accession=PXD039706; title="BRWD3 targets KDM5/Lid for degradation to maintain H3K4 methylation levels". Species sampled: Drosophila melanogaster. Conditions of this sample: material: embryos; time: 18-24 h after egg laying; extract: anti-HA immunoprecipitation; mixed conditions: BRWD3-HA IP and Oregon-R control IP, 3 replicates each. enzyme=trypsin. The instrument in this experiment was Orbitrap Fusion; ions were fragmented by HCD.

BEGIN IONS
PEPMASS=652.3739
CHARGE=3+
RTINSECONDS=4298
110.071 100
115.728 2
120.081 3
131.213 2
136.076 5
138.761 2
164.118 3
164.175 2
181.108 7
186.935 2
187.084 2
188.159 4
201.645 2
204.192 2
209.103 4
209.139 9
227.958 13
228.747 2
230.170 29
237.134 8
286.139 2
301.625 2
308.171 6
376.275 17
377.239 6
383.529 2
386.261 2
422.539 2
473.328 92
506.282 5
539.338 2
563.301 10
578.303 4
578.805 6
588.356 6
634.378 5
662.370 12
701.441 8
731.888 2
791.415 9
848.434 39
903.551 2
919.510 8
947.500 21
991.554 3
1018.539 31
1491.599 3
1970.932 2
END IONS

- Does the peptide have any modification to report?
  Yes, specifically a TMT 6/10/11-plex tag on the N-terminus and a TMT 6/10/11-plex tag on K14.

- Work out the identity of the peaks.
  110.071 is imm(H) | 120.081 is imm(F) | 181.108 is AH-CO internal | 209.103 is AH internal | 209.139 is HV-CO internal | 230.170 is whole tag | 237.134 is HV internal | 286.139 is EGV internal | 308.171 is VAH internal | 376.275 is y1 | 377.239 is b1 | 473.328 is y2 | 506.282 is b2 | 563.301 is b3 | 578.303 is b9++ | 588.356 is y3 | 634.378 is a4 | 662.370 is b4 | 701.441 is y4 | 791.415 is b5 | 848.434 is b6 | 919.510 is a7 | 947.500 is b7 | 1018.539 is b8

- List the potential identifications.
  [TMT6plex]-FEGVEGVAHVIDPK[TMT6plex] [99%]

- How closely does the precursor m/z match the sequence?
  Referenced to the computed m/z of 652.3716, the error is +3.5 ppm.

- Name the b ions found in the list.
  b1, b2, b3, b4, b5, b6, b7, b8 and b9.

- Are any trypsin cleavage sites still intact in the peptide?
  There are none.